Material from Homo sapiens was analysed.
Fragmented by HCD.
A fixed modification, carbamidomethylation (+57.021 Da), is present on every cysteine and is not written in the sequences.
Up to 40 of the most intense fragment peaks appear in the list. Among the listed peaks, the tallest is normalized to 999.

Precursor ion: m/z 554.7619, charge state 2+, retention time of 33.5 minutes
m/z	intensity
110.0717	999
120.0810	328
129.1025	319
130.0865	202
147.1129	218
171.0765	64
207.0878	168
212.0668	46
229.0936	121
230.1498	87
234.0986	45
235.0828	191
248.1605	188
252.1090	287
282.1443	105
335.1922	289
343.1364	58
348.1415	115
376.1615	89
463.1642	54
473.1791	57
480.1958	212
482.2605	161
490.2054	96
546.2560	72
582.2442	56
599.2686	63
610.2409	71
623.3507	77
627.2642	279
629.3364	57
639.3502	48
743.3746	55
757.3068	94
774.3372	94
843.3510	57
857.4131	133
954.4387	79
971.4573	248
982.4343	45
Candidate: HNNNFFSTK 99%
Modified residues: none | Elemental formula: C49H69N15O15 | Intensity explained: 87% | Source protein: Ficolin-1 (FCN1, O00602) | Position in protein: 251-259 | Species: Homo sapiens | Neutral mass: 1107.509 Da | Stretches of unproven order: none
Identified fragments:
| m/z | ion |
|---|---|
| 147.1129 | y(1) |
| 248.1605 | y(2) |
| 335.1922 | y(3) |
| 482.2605 | y(4) |
| 743.3746 | y(6) |
| 857.4131 | y(7) |
| 971.4573 | y(8) |
| 252.1090 | b(2) |
| 480.1958 | b(4) |
| 627.2642 | b(5) |
| 774.3372 | b(6) |
| 129.1025 | y(1)-H2O |
| 130.0865 | y(1)-NH3 |
| 230.1498 | y(2)-H2O |
| 954.4387 | y(8)-NH3 |
| 234.0986 | b(2)-H2O |
| 235.0828 | b(2)-NH3 |
| 348.1415 | b(3)-H2O |
| 463.1642 | b(4)-NH3 |
| 610.2409 | b(5)-NH3 |
| 757.3068 | b(6)-NH3 |
| 843.3510 | b(7)-H2O |
| 599.2686 | a(5) |
| 229.0936 | internal-NN |
| 343.1364 | internal-NNN |
| 376.1615 | internal-NNF |
| 490.2054 | internal-NNNF |
| 110.0717 | immonium H |
| 120.0810 | immonium F |